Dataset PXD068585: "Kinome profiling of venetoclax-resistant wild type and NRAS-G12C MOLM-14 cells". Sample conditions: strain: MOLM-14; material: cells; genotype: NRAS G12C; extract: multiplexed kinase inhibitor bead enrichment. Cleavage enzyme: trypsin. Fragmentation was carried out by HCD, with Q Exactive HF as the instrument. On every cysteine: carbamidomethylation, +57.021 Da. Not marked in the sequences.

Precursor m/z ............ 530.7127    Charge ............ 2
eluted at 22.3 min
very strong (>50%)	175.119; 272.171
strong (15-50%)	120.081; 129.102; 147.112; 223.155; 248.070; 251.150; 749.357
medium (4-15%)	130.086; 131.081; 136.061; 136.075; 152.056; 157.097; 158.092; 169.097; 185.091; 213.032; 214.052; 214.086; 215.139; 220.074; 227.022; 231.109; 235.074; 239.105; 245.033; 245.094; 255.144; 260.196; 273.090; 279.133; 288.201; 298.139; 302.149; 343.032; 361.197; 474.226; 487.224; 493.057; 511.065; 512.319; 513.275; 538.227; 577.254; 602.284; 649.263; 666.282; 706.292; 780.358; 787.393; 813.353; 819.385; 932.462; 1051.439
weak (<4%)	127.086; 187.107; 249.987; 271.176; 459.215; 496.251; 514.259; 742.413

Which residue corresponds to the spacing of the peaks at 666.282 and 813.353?
Spacing 147.071 -> phenylalanine (F), residue mass 147.068.

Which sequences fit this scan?
SCFQTM[+15.9949]DR
Reliability: confident, 99%

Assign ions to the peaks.
- 175.119: y1
- 749.357: y6-CH4SO
- 120.081: immonium F
- 248.070: b2
- 813.353: y6
- 538.227: y4
- 158.092: y1-NH3
- 666.282: y5
- 602.284: y5-CH4SO
- 474.226: y4-CH4SO
- 220.074: a2
- 649.263: y5-NH3

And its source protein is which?
Protein kinase C beta type (PRKCB, P05771), residues 408 to 415.